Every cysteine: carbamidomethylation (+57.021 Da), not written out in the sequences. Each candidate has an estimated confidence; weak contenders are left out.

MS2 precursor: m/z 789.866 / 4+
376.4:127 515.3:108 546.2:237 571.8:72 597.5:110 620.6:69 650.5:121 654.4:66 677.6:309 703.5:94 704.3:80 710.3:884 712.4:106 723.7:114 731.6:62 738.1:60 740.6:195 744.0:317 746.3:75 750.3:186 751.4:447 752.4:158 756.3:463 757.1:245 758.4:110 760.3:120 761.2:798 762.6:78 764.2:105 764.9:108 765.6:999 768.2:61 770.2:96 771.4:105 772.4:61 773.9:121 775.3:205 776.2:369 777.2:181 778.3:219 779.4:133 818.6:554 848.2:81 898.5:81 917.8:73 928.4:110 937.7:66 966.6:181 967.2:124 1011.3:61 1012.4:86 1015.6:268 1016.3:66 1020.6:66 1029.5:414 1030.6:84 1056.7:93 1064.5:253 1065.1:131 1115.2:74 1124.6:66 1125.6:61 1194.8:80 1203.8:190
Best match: AKEVENEQTPVS(ph)EPEEEKGSQPGPPVER
Match confidence: fairly high, 90%
Modified residues: phosphorylation on S12; From protein: Band 4.1-like protein 2 (Epb41l2, O70318); Residues: 27-54; Taxon: Mus musculus; Residues the ladder does not order: A1-Q8, V11-E13, P14-Q21, P24-R28
Identified fragments: 597.5 (y5), 654.4 (y6 +G), 751.4 (y7 +P), 376.4 (y7 2+), 818.6 (y15 2+), 546.2 (y15 3+), 1016.3 (y18 2+ +VS(ph)E), 1064.5 (y19 2+ +P), 710.3 (y19 3+), 1115.2 (y20 2+ +T), 744.0 (y20 3+), 928.4 (b8), 1029.5 (b9 +T), 515.3 (b9 2+), 1203.8 (b21 2+), 917.8 (y17-H3PO4 2+), 967.2 (y18-H3PO4 2+), 1012.4 (b9-NH3), 677.6 (y18 3+ or y19-H3PO4 3+), 712.4 (b13-H3PO4 2+ or b18 3+), 761.2 (b13 2+ or b14-H3PO4 2+), 770.2 (y14 2+ or b21-H3PO4 3+), 966.6 (y9 or y17 2+), 765.6 (parent-H3PO4 4+), 752.4 (y7 M+1), 1030.6 (b9 M+1)

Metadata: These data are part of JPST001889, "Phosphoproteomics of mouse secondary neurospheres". Source organism: Mus musculus. The proteins had been digested by trypsin. Instrument | LTQ Orbitrap. Fragment masses are of low resolution, good to about 0.5 m/z.